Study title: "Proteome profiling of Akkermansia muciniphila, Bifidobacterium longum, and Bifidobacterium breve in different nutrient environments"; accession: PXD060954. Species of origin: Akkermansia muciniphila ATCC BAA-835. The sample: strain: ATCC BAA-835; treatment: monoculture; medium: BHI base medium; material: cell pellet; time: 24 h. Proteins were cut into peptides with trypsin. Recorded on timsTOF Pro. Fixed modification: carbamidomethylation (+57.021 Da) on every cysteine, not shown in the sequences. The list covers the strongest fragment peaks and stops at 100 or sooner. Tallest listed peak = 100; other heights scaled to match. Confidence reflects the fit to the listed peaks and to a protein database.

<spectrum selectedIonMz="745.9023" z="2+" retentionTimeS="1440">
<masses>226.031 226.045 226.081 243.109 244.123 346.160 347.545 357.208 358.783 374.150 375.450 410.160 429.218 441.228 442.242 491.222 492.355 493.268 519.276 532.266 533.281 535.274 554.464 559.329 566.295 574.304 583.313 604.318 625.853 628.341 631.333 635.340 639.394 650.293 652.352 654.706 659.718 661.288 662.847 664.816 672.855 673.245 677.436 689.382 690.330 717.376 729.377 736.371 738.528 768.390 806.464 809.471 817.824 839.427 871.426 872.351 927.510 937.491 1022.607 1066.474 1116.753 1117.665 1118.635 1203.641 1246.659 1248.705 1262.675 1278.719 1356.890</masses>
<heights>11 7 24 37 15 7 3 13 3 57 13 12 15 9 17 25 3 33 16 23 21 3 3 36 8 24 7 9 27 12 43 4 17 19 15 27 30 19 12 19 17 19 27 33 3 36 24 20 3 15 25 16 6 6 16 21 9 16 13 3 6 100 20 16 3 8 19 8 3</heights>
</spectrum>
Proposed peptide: NQMPTLEYILIR (0.90)
Modified residues: none; Matched intensity: 24%; Source protein: Probable dual-specificity RNA methyltransferase RlmN (rlmN, B2UNF2); Position in protein: 259-270; Observed mass: 1489.790 Da
Annotation: 1117.665 y(9), 374.150 b(3), 243.109 b(2), 559.329 y(9)²⁺, 677.436 y(5), 226.081 b(2)-NH3, 1248.705 y(10)